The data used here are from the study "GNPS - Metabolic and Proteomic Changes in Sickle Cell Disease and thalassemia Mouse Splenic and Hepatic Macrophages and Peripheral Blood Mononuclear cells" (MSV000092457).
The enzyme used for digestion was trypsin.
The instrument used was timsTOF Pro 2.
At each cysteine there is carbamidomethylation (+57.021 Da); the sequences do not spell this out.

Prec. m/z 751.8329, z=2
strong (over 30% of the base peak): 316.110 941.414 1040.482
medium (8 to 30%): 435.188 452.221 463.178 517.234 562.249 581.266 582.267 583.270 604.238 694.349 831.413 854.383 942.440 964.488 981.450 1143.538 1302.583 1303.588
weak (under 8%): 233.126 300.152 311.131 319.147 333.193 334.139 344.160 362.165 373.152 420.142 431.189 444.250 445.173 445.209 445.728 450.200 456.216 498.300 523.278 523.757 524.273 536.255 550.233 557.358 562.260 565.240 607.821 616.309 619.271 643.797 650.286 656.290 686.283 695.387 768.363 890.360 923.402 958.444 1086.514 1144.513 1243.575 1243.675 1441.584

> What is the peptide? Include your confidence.
#1 AEDFVSCIENYR (0.99)

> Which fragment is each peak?
y7 941.414
b3 316.110
y8 1040.482
b4 463.178
y6 854.383
y5 694.349
y10 isotope 1303.588
y10 1302.583
a4 435.188
y3 452.221
y4 581.266
b5 562.249
y7-H2O 923.402
b4-H2O 445.173

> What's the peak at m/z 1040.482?
m/z: 1040.482 | Ion: y8 | Description: the last 8 residues (VSCIENYR), charge 1+

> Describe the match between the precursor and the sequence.
Theoretical m/z 751.8326; mass error +0.3 ppm.